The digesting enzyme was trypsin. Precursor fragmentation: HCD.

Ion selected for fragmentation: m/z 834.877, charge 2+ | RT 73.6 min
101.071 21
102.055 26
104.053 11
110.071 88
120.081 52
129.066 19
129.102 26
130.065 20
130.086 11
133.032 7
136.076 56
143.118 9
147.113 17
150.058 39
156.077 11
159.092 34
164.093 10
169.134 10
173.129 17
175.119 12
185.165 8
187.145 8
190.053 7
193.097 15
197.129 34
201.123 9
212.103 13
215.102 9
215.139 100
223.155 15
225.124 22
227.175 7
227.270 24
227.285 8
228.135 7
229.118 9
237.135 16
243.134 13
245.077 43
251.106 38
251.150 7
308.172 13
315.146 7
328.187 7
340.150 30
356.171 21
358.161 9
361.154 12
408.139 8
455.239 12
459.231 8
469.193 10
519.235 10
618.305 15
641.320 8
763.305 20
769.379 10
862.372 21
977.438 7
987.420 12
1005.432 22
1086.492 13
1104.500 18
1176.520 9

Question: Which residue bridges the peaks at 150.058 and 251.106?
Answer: The step is 101.048; threonine (T) has residue mass 101.048 and matches it.

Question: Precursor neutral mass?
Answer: 1667.739 Da, i.e. (m/z − 1.00728) × 2.

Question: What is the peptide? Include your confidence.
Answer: EIDEYFAHVWQTM, 0.99

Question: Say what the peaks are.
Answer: 150.06: y1 | 251.11: y2 | 243.13: b2 | 358.16: b3 | 1005.43: b8 | 1104.50: b9 | 361.15: y3-H2O | 225.12: b2-H2O | 340.15: b3-H2O | 469.19: b4-H2O | 987.42: b8-H2O | 1086.49: b9-H2O | 102.06: a1 | 215.14: a2 | 977.44: a8 | 201.12: internal ID-CO | 229.12: internal ID | 237.14: internal HV | 245.08: internal DE | 308.17: internal AHV | 315.15: internal WQ | 356.17: internal FAH | 408.14: internal DEY | 455.24: internal FAHV | 519.24: internal YFAH | 101.07: Q immonium | 104.05: M immonium | 110.07: H immonium | 120.08: F immonium | 136.08: Y immonium | 159.09: W immonium

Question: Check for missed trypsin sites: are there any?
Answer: None present.